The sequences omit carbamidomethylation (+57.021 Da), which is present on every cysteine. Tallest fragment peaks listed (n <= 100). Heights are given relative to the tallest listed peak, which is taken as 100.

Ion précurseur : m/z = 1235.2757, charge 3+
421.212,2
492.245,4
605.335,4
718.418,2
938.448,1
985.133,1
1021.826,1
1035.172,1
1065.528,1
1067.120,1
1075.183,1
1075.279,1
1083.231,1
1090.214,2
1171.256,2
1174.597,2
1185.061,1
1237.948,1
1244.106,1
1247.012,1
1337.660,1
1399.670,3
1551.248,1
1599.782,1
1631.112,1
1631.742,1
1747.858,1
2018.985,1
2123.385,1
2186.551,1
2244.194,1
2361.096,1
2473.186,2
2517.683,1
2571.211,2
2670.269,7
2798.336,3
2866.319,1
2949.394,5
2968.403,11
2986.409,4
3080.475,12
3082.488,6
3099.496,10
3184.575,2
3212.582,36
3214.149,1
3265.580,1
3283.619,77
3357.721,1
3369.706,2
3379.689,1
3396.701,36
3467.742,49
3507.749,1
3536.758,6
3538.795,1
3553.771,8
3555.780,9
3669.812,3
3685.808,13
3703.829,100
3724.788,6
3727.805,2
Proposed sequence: YGVKPHDIFEANDLFENTNHTQVQSTLLALASM, 0.90
Monoisotopic mass: 3702.7988 Da | Termini: one end was not made by the enzyme | Residues whose order the peaks leave open: Y1-L14, F15-E16, N17-Q22, S25-T26, S32-M33
Matched peaks: y4 = 421.212, y5 = 492.245, y6 = 605.335, y7 = 718.418, b14 = 1599.782, b16++ = 938.448, b22 = 2571.211, b23 = 2670.269, b24 = 2798.336, b24++ = 1399.670, b26 = 2986.409, b27 = 3099.496, b28 = 3212.582, b29 = 3283.619, b30 = 3396.701, b31 = 3467.742, b26-H2O = 2968.403, b27-NH3 = 3082.488, b29-H2O = 3265.580, b30-NH3 = 3379.689, b32-H2O = 3536.758, a28 = 3184.575, prec = 3703.829

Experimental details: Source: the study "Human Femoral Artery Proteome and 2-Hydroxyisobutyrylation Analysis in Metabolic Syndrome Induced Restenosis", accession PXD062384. Taxonomy: Homo sapiens. Proteins were proteolysed with trypsin. Instrument: timsTOF Pro. Peaks come from MaxQuant's processed lists, in which most multiply charged fragments are given as 1+.